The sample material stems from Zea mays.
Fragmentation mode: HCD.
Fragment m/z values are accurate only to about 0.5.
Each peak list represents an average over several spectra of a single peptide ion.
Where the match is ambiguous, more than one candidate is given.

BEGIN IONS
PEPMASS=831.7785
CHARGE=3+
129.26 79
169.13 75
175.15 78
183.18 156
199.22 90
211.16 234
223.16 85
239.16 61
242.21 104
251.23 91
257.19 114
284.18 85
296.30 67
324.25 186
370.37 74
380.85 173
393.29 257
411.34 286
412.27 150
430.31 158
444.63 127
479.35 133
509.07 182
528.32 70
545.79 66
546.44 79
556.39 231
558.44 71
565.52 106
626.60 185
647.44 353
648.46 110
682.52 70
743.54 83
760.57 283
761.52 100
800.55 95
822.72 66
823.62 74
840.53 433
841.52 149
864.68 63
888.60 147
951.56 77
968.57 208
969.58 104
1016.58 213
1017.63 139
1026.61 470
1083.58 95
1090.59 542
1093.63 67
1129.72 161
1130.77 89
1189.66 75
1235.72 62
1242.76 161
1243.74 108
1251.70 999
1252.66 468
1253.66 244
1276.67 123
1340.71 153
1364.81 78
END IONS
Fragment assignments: 175.15 = y1 +R, 430.31 = y4 +PAS, 743.54 = y7 +GQQ, 840.53 = y8 +P, 968.57 = y9 +Q, 1083.58 = y10 +D, 1251.70 = y12 +PA, 626.60 = y12^2+, 1364.81 = y13 +L, 251.23 = b2 +HI, 479.35 = b4 +VE, 647.44 = b6 +PA, 324.25 = b6^2+, 760.57 = b7 +L, 380.85 = b7^2+, 888.60 = b8 +Q, 1016.58 = b9 +Q, 509.07 = b9^2+, 1129.72 = b10 +L, 565.52 = b10^2+, 1242.76 = b11 +L, 823.62 = y8-NH3, 951.56 = y9-NH3, 223.16 = a2, 648.46 = b6 13C, 761.52 = b7 13C, 841.52 = y8 13C, 969.58 = y9 13C, 1017.63 = b9 13C, 1130.77 = b10 13C, 1243.74 = b11 13C, 1252.66 = y12 13C
Top candidate: HIVEPALQQLLPADQPGQQPASR
Match probability: 99%
Also possible: none
Bonds covered: 14 of 22